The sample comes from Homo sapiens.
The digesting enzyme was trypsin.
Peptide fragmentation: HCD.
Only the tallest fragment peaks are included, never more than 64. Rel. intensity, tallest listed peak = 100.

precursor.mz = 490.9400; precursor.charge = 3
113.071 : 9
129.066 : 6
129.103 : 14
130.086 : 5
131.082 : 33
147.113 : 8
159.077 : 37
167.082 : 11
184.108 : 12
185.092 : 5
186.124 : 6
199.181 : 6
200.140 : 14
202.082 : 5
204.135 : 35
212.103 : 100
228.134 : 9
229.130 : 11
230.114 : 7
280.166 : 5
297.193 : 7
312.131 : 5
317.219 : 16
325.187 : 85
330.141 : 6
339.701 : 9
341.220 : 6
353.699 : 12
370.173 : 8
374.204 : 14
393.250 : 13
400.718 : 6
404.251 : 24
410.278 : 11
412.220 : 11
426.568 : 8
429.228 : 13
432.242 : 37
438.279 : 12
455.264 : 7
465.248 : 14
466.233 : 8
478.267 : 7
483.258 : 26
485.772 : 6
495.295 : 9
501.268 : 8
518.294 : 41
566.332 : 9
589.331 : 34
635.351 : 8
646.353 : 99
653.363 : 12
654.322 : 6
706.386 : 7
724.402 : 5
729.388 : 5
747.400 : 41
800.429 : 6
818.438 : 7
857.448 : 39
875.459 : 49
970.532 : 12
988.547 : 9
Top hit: ASPNLIGATGANSLGK 90%
Modified residues: none; Matched intensity: 85%; Cleavages seen: 13 of 15; Source protein: Myocyte-specific enhancer factor 2A (MEF2A, Q02078); Organism: Homo sapiens; Precursor neutral mass: 1469.798 Da
Peak labels:
147.113,y1 +K
204.135,y2 +G
317.219,y3 +L
404.251,y4 +S
518.294,y5 +N
589.331,y6 +A
646.353,y7 +G
747.400,y8 +T
374.204,y8++
818.438,y9 +A
875.459,y10 +G
988.547,y11 +I
159.077,b2 +AS
370.173,b4 +PN
483.258,b5 +L
653.363,b7 +IG
724.402,b8 +A
129.103,y1-H2O
130.086,y1-NH3
186.124,y2-H2O
501.268,y5-NH3
729.388,y8-H2O
800.429,y9-H2O
400.718,y9-H2O++
857.448,y10-H2O
429.228,y10-H2O++
970.532,y11-H2O
485.772,y11-H2O++
465.248,b5-H2O
466.233,b5-NH3
635.351,b7-H2O
706.386,b8-H2O
131.082,a2
228.134,a3
455.264,a5
129.066,internal GA
167.082,internal SP-H2O
184.108,internal PN-CO
185.092,internal SP
202.082,internal NS
212.103,internal PN
230.114,internal GAT
325.187,internal PNL
330.141,internal GANS
341.220,internal NLI
412.220,internal SPNL
495.295,internal PNLIG
566.332,internal PNLIGA